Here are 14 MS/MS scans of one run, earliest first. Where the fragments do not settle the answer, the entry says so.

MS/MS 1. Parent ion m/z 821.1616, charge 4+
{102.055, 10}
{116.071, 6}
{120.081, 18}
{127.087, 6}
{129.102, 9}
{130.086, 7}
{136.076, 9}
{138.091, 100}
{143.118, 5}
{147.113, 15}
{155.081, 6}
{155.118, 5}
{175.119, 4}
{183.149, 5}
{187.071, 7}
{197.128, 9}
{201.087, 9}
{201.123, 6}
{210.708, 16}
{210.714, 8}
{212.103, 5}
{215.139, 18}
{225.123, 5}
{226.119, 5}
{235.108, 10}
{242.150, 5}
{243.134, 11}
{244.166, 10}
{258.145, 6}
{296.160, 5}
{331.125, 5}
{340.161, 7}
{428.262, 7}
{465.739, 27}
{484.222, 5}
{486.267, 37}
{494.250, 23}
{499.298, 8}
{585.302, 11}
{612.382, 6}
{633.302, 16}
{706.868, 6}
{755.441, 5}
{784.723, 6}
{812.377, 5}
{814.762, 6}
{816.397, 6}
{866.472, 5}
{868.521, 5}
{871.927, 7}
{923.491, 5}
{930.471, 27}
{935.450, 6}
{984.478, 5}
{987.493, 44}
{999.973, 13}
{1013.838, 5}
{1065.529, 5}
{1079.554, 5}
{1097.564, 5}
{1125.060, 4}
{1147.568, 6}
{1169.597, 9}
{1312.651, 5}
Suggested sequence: no reliable match

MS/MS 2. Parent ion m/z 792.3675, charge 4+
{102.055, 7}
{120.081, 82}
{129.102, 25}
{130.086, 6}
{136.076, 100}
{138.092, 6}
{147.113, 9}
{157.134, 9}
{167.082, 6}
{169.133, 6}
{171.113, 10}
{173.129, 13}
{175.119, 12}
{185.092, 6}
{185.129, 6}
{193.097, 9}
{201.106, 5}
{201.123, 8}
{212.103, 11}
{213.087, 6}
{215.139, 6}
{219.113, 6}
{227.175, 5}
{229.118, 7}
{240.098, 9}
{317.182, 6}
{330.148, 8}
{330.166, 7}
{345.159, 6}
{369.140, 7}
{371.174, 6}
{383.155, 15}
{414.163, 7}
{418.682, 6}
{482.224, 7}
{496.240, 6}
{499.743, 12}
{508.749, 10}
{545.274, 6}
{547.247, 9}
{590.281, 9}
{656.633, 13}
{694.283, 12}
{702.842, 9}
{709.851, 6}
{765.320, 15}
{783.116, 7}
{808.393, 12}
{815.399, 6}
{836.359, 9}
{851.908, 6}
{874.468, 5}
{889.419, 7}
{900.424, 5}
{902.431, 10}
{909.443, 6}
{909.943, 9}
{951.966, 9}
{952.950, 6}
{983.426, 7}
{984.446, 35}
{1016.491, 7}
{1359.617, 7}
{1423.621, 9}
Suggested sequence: IGC(cam)M(ox)IAATTTYPMTSKPEDVFAAM(ox)ENER
Confidence: fairly high, 90%
PTMs: carbamidomethylation on C3, oxidation on M4 and oxidation on M24; Calculated monoisotopic mass: 3165.4127 Da
Matched peaks: 136.08 Imm-Y; 120.08 Imm-F; 984.45 y17²⁺; 765.32 y6; 656.63 y17³⁺; 175.12 y1; 694.28 y5; 171.11 b2; 157.13 int IA-CO; 1423.62 y12; 547.25 y4; 836.36 y7; 330.15 int PMT; 983.43 y8; 1359.62 y12-CH4SO; 102.06 Imm-E; 317.18 int TSK; 418.68 y7²⁺; 219.11 int FA; 545.27 int PMTSK; 185.13 int IA

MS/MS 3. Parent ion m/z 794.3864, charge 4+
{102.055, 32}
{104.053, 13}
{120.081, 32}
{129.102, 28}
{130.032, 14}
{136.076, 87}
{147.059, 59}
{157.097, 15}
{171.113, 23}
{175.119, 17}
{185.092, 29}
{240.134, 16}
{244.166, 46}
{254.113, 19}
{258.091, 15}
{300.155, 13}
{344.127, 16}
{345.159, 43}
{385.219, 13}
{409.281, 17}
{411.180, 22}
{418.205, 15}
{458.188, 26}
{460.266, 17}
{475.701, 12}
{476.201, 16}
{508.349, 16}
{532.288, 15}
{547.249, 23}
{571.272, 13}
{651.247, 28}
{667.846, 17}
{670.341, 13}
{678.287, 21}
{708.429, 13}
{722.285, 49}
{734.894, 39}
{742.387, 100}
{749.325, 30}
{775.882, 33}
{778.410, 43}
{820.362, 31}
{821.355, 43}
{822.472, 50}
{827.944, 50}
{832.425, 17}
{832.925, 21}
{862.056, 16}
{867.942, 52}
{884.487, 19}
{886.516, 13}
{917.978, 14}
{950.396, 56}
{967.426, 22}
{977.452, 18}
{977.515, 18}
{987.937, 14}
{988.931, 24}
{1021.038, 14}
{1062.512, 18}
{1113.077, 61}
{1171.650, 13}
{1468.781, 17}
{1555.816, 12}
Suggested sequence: M(ox)M(ox)GEGIAVEPSSGEIVSPAEGEVIQIFHTK
Confidence: fairly high, 90%
PTMs: oxidation on M1 and oxidation on M2; Calculated monoisotopic mass: 3173.5261 Da
Matched peaks: 742.39 y21³⁺; 1113.08 y21²⁺; 950.40 b9; 827.94 y15²⁺; 722.29 b7; 778.41 y14²⁺; 821.36 b8; 734.89 y13²⁺; 102.06 Imm-E; 120.08 Imm-F; 129.10 y1-H2O; 651.25 b6; 458.19 int PSSGE; 884.49 y16²⁺; 977.52 y18²⁺; 1468.78 y13; 532.29 y4; 1021.04 y19²⁺; 1171.65 y10; 385.22 y3; 571.27 int PSSGEI; 300.16 int EGI; 886.52 y7; 104.05 Imm-M; 1555.82 y14

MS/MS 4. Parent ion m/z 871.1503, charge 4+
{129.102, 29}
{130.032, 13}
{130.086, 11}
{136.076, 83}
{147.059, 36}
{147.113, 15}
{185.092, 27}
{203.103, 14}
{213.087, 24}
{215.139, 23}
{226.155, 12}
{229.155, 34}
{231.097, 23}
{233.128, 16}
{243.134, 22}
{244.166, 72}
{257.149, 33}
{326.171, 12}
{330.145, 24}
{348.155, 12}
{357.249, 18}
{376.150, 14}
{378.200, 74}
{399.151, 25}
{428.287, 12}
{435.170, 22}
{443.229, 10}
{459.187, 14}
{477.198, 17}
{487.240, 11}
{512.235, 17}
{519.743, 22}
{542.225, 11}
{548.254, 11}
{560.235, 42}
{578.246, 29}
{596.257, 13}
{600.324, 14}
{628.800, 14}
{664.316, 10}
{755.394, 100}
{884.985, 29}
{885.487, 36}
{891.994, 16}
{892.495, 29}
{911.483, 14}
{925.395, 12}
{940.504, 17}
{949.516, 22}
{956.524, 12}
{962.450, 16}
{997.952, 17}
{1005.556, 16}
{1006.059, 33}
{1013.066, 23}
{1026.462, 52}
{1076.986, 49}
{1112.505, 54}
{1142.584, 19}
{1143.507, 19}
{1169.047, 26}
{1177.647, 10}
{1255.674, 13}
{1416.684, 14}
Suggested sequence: ETYTTP(ox)YC(cam)IIATGYYDHPNYMGVPGEDLPK
Confidence: fairly high, 90%
PTMs: oxidation on P6 and carbamidomethylation on C8; Calculated monoisotopic mass: 3480.5530 Da
Matched peaks: 755.39 y7; 136.08 Imm-Y; 378.20 y7²⁺; 244.17 y2; 1112.51 y20²⁺; 1026.46 y18²⁺; 1076.99 y19²⁺; 578.25 b5-H2O; 129.10 y1-H2O; 1169.05 y21²⁺; 399.15 int PGED; 213.09 b2-H2O; 231.10 b2; 357.25 y3; 512.24 int PGEDL; 477.20 b4-H2O; 997.95 y17²⁺; 147.11 y1; 1416.68 y13; 911.48 y9; 203.10 a2; 376.15 b3-H2O; 596.26 b5; 226.16 y2-H2O; 326.17 int DLP; 130.09 y1-NH3

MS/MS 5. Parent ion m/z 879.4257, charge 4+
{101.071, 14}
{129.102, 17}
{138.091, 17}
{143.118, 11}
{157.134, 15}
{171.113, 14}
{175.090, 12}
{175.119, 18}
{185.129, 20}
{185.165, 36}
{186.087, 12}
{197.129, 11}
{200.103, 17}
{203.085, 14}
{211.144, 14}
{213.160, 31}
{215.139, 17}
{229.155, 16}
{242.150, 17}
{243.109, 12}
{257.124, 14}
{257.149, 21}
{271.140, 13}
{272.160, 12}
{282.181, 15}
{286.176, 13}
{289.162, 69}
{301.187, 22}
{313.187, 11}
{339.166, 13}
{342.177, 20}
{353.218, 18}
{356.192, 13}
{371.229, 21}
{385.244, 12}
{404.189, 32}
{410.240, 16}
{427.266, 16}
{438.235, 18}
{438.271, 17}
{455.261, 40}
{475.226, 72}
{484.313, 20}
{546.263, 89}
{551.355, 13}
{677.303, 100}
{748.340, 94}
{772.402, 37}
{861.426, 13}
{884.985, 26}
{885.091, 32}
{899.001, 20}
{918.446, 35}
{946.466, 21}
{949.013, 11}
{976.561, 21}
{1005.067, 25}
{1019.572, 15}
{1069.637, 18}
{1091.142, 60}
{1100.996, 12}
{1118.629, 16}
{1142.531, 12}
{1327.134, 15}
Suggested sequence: IVSALTSGEGADLVC(cam)EMSGHPSAIAQGLAM(ox)AANGGR
Confidence: low, 40%
Could also be: IVSALTSGEGADLVC(cam)EM(ox)SGHPSAIAQGLAMAANGGR (very low, 15%)
Matched peaks for the leading candidate: 289.16 y3; 185.17 a2; 213.16 b2; 371.23 b4; 484.31 b5; 353.22 b4-H2O; 175.12 y1; 282.18 b3-H2O; 101.07 Imm-Q

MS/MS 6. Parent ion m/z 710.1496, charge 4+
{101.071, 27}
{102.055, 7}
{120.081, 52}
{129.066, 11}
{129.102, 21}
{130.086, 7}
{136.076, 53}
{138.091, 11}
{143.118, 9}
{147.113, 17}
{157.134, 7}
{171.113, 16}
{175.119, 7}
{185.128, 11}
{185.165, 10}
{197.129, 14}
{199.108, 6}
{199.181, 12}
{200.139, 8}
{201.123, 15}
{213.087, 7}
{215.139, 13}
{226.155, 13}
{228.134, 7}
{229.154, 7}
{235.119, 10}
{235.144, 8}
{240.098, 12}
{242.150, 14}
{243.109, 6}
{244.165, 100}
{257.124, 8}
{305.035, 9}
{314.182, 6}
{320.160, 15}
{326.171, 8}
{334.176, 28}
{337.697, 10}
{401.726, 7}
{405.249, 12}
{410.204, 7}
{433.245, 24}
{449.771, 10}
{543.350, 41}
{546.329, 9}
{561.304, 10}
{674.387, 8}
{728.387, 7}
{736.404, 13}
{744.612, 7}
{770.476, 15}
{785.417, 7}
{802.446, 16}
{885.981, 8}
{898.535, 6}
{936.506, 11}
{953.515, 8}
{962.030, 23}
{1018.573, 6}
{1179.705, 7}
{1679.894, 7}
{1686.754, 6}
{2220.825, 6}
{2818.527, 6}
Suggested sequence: IGYVIQQIGLFPHMTIQQNISLVPK
Confidence: high, 99%
PTMs: none; Calculated monoisotopic mass: 2836.5673 Da
Matched peaks: 244.17 y2; 136.08 Imm-Y; 120.08 Imm-F; 543.35 y5; 334.18 b3; 101.07 Imm-Q; 433.25 b4; 962.03 y17²⁺; 129.10 y1-H2O; 147.11 y1; 802.45 b7; 171.11 b2; 770.48 y7; 201.12 int IS; 320.16 int GYV; 242.15 int IQ; 197.13 int VP; 215.14 int TI; 226.16 y2-H2O; 405.25 a4; 235.12 int PH; 449.77 y8²⁺; 143.12 a2; 546.33 b5; 674.39 b6; 953.52 y17-NH3²⁺; 257.12 int QQ; 200.14 int NI-CO; 130.09 y1-NH3; 785.42 b7-NH3; 228.13 int NI; 1018.57 y18²⁺; 243.11 int QN; 898.54 y8

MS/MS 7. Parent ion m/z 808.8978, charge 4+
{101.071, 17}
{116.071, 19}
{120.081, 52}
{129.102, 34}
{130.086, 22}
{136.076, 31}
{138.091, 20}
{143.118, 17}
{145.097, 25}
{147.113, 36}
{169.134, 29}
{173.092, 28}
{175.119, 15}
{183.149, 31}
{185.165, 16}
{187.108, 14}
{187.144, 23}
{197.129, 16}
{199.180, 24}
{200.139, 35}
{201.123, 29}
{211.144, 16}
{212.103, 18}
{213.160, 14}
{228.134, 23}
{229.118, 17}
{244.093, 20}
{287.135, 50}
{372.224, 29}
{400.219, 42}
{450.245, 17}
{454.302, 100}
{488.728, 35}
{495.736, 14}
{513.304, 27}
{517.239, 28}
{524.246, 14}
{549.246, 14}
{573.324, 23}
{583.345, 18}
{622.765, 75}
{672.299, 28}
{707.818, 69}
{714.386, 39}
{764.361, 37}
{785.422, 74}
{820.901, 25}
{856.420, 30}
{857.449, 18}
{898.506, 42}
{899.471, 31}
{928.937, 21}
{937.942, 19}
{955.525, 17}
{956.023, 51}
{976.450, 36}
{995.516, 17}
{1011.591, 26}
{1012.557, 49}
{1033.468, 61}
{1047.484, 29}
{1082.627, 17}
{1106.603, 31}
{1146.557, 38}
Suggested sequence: AGDLM(ox)IITDHINFM(ox)GTNPLIGPNEADFGAR
Confidence: low, 60%
Matched peaks: 1033.47 y10; 120.08 Imm-F; 1146.56 y11; 976.45 y9; 488.73 y9²⁺; 517.24 y10²⁺; 244.09 b3; 450.25 y4; 101.07 a2; 175.12 y1

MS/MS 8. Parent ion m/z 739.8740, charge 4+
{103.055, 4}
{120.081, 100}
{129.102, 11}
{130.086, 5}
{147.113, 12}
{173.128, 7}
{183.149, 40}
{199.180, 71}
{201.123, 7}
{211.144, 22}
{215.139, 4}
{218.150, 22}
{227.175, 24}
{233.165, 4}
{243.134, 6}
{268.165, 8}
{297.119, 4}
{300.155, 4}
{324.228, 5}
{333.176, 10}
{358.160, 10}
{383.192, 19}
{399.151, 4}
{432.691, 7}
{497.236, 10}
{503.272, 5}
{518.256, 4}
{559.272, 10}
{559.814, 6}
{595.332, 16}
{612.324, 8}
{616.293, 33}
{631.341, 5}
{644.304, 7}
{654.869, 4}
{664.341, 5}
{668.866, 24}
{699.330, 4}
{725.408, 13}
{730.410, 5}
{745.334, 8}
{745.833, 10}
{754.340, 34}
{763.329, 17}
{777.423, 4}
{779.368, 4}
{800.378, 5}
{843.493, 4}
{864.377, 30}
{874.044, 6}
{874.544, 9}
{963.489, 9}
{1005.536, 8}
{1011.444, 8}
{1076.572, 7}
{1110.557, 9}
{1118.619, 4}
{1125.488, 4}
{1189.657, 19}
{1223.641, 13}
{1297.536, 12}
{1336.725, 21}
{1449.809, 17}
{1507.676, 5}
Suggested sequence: LIGELNHIDLAFLPIGDNFTM(ox)GPEDAK
Confidence: high, 99%
PTMs: oxidation on M21; Calculated monoisotopic mass: 2955.4688 Da
Matched peaks: 120.08 Imm-F; 199.18 a2; 183.15 int LP-CO; 754.34 y14²⁺; 616.29 y6; 864.38 y8; 227.18 b2; 668.87 b12²⁺; 218.15 y2; 211.14 int LP; 1336.73 b12; 383.19 int PIGD; 1189.66 b11; 1449.81 b13; 763.33 y7; 595.33 b11²⁺; 725.41 b13²⁺; 1297.54 y12; 147.11 y1; 129.10 y1-H2O; 333.18 y3; 745.83 y14-NH3²⁺; 497.24 int PIGDN; 559.27 y5; 268.17 int PIG; 745.33 y14-H2O²⁺; 1005.54 b9; 1011.44 y9; 201.12 y2-NH3; 432.69 y8²⁺; 644.30 int PIGDNF; 243.13 int EL; 559.81 b10²⁺; 800.38 y8-CH4SO; 130.09 y1-NH3; 1507.68 y14; 503.27 b9²⁺; 324.23 int LPI; 215.14 int EL-CO; 777.42 b7; 1118.62 b10; 1125.49 y10; 399.15 int GPED; 699.33 y7-CH4SO; 300.16 int IGE

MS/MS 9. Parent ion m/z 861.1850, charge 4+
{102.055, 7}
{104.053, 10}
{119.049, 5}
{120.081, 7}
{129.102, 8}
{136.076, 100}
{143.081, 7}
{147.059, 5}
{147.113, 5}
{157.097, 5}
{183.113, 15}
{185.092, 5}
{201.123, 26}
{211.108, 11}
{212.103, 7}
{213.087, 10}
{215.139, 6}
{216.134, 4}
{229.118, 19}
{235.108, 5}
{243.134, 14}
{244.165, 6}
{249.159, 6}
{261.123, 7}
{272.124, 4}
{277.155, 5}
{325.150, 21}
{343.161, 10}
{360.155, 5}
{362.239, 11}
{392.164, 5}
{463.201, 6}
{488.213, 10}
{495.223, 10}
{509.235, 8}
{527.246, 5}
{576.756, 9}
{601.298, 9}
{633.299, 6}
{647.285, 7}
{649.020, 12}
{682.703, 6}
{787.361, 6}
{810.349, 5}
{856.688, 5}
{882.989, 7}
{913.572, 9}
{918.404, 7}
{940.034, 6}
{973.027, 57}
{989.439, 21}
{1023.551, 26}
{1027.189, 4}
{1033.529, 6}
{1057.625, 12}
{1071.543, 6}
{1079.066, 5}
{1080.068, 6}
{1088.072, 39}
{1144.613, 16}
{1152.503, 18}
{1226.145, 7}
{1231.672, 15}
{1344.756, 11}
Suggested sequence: EVNPSPYMAYLETP(ox)DFQIIC(cam)GSPELLVSKK
Confidence: medium, 80%
Could also be: EVNPSPYM(ox)AYLETPDFQIIC(cam)GSPELLVSKK (very low, 10%)
Matched peaks for the leading candidate: 136.08 Imm-Y; 201.12 a2; 325.15 b3-H2O; 989.44 b9; 229.12 b2; 1152.50 b10; 243.13 int LE; 1057.63 y10; 211.11 b2-H2O; 362.24 y3; 343.16 b3; 104.05 Imm-M; 913.57 y8; 129.10 y1-H2O; 509.24 b5-H2O; 120.08 Imm-F; 102.06 a1; 647.29 int PSPYMA; 261.12 int PY; 918.40 b8; 212.10 int NP; 215.14 int LE-CO; 787.36 b7; 249.16 int YL-CO; 463.20 int PYMA; 392.16 int PYM; 147.11 y1; 185.09 int PS; 277.16 int YL; 235.11 int AY; 157.10 int PS-CO; 527.25 b5; 216.13 int SK

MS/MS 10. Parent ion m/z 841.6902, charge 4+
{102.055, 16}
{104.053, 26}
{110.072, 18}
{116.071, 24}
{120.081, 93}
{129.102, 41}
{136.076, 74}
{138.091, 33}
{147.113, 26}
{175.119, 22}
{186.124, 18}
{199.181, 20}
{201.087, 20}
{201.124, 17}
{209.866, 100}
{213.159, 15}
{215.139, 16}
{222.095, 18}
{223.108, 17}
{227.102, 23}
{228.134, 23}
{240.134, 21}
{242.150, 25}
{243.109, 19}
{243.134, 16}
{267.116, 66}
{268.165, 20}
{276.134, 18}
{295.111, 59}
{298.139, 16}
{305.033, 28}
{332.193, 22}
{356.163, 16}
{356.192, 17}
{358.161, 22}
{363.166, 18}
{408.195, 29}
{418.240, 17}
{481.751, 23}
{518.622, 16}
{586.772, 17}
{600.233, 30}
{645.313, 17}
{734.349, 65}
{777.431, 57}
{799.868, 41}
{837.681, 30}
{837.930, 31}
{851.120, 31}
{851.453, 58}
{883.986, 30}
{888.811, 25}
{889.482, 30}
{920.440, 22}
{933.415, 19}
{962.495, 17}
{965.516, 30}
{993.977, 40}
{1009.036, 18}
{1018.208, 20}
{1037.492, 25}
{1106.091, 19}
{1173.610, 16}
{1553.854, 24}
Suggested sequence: MYILNQLGQANTSYNVPAVLLLEGEVDKDR
Confidence: fairly high, 90%
PTMs: none; Calculated monoisotopic mass: 3362.7180 Da
Matched peaks: 136.08 Imm-Y; 267.12 a2; 295.11 b2; 777.43 y14²⁺; 965.52 y17²⁺; 883.99 y16²⁺; 408.20 b3; 104.05 Imm-M; 1553.85 y14; 175.12 y1; 268.17 int VPA; 1009.04 y18²⁺; 418.24 y3; 356.19 int LNQ; 518.62 y14³⁺; 1173.61 y10; 102.06 Imm-E

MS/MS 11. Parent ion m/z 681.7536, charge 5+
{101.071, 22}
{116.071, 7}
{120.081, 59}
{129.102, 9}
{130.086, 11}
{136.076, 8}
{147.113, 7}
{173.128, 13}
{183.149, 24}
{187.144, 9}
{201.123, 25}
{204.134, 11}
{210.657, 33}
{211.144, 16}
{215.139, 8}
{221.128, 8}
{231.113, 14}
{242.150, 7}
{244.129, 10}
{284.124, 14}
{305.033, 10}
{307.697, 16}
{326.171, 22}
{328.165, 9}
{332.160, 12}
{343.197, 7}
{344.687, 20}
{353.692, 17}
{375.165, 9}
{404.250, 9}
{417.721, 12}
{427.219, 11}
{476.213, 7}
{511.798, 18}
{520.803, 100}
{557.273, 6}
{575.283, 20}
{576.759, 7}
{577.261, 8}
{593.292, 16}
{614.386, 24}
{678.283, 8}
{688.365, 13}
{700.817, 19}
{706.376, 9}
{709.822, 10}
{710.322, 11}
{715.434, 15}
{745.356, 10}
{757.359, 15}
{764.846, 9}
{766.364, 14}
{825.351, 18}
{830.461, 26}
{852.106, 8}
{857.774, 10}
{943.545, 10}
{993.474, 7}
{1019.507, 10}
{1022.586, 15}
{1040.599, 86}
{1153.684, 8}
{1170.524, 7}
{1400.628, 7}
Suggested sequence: VTGSFTIQPGEEHQFPFTFTLPLDTPITVGK
Confidence: fairly high, 90%
PTMs: none; Calculated monoisotopic mass: 3403.7340 Da
Matched peaks: 520.80 y10²⁺; 1040.60 y10; 120.08 Imm-F; 830.46 y8; 201.12 b2; 183.15 int LP-CO; 614.39 y6; 326.17 int PLD; 101.07 Imm-Q; 575.28 b6-H2O; 511.80 y10-H2O²⁺; 307.70 y6²⁺; 593.29 b6; 211.14 int LP; 1022.59 y10-H2O; 715.43 y7; 284.12 int PGE; 173.13 a2; 688.37 b7-H2O; 204.13 y2; 130.09 y1-NH3; 427.22 int PLDT; 943.55 y9; 857.77 y23³⁺; 404.25 y4; 129.10 y1-H2O; 187.14 int TI-CO; 706.38 b7; 215.14 int TI; 678.28 int PGEEHQ; 1153.68 y11; 242.15 int IQ; 993.47 b18-H2O²⁺; 147.11 y1; 343.20 int TIQ

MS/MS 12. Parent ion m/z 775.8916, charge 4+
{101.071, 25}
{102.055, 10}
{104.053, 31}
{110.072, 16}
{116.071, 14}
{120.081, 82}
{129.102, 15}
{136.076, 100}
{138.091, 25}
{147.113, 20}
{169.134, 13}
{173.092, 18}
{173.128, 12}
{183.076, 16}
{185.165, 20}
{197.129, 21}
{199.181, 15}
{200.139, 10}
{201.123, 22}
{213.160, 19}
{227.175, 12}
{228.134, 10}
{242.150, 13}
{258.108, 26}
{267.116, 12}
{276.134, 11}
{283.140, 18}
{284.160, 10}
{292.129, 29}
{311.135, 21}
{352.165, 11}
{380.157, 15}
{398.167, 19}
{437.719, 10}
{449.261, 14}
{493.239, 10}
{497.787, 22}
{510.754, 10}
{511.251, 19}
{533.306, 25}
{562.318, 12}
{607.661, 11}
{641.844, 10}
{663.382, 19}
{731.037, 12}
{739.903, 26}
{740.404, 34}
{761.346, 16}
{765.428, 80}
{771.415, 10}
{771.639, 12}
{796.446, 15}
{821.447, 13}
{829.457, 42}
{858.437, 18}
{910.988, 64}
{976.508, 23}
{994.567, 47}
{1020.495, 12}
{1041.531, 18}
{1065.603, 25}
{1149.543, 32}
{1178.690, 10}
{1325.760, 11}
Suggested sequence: EAGASLYSLQEMYQGFFLAPHVVSQSLK
Confidence: fairly high, 90%
PTMs: none; Calculated monoisotopic mass: 3099.5376 Da
Matched peaks: 136.08 Imm-Y; 120.08 Imm-F; 765.43 y14²⁺; 910.99 y16²⁺; 994.57 y9; 829.46 y15²⁺; 1149.54 b11; 104.05 Imm-M; 292.13 int YQ; 258.11 b3; 533.31 y10²⁺; 101.07 Imm-Q; 1065.60 y10; 976.51 y17²⁺; 201.12 int SL; 497.79 y9²⁺; 311.14 b4-H2O; 147.11 y1; 663.38 y12²⁺; 398.17 b5-H2O; 511.25 b6-H2O; 173.09 a2; 761.35 b8-H2O; 110.07 Imm-H; 183.08 b2-H2O; 129.10 y1-H2O; 449.26 y8²⁺; 242.15 int LQ; 173.13 int SL-CO; 1020.50 b10; 562.32 y5; 771.64 parent-NH3⁴⁺; 607.66 y16³⁺; 1325.76 y12; 352.17 int GFF; 102.06 a1; 1178.69 y11

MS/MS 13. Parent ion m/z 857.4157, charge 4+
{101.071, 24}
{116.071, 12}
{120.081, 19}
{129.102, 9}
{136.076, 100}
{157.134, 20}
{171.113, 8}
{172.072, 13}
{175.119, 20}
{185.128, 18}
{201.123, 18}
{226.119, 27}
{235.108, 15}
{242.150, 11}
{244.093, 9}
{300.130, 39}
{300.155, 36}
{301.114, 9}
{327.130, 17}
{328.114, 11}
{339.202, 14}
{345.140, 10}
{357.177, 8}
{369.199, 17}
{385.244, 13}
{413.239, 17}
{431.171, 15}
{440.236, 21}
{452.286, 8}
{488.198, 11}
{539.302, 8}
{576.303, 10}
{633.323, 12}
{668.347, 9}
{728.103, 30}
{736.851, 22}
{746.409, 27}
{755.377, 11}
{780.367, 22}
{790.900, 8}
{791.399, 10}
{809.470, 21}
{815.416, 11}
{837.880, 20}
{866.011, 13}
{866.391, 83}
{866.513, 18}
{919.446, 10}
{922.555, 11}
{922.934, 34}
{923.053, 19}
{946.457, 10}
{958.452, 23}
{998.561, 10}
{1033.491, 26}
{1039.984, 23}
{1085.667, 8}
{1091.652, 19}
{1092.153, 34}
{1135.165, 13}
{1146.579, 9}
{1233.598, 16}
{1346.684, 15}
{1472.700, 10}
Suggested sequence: LADIYGIETQDIYAIGDSP(ox)NDLSMFEVAGHR
Confidence: medium, 80%
Could also be: LADIYGIETQDIYAIGDSPNDLSM(ox)FEVAGHR (very low, 10%); LADLYGIETQDIYAIGDSPNDLSM(ox)FEVAGHR (very low, 10%)
Matched peaks for the leading candidate: 136.08 Imm-Y; 300.16 b3; 746.41 b7; 1033.49 y9; 101.07 Imm-Q; 440.24 y4; 175.12 y1; 157.13 a2; 120.08 Imm-F; 185.13 b2; 413.24 b4; 369.20 y3; 327.13 int TQD-H2O; 385.24 a4; 633.32 b6; 242.15 int AIG; 815.42 y7; 576.30 b5; 345.14 int TQD; 946.46 y8; 668.35 y6; 1146.58 y10; 357.18 int QDI; 539.30 y5

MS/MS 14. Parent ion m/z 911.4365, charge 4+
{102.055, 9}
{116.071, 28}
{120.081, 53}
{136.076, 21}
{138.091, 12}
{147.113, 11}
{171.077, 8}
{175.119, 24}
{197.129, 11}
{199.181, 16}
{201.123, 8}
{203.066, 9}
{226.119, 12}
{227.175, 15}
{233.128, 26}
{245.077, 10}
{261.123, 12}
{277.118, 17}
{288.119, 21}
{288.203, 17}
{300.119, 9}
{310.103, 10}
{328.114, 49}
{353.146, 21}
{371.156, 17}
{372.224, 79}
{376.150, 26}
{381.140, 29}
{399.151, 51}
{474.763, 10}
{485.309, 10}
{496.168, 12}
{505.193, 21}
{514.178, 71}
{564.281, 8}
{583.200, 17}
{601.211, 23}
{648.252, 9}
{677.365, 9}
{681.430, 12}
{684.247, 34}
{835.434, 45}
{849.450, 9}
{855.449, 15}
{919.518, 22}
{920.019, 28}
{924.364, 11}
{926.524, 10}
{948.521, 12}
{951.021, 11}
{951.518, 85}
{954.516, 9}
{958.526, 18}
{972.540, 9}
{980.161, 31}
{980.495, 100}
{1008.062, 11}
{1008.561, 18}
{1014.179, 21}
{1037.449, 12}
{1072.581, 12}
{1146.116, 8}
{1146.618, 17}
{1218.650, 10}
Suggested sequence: QDTADSTPYDEEFEIPYRPNLNVISALM(ox)EIR
Confidence: fairly high, 90%
PTMs: oxidation on M28; Calculated monoisotopic mass: 3641.7196 Da
Matched peaks: 951.52 y16²⁺; 514.18 b5-NH3; 120.08 Imm-F; 399.15 b4-NH3; 328.11 b3-NH3; 835.43 y7; 920.02 y16-CH4SO²⁺ M+1; 376.15 int PYD; 175.12 y1; 601.21 b6-NH3; 919.52 y16-CH4SO²⁺; 505.19 int PYDE; 288.12 int DTA; 136.08 Imm-Y; 1008.56 y17²⁺ M+1; 288.20 y2; 1146.62 y19²⁺ M+1; 948.52 y8; 1072.58 y18²⁺; 1008.06 y17²⁺; 474.76 y8²⁺; 677.37 y5; 102.06 Imm-E; 1146.12 y19²⁺; 564.28 y4

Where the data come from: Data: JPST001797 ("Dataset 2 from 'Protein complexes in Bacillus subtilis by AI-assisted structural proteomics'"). The specimen is from Bacillus subtilis subsp. subtilis str. 168. The proteins were cleaved with trypsin. Run on Q Exactive HF.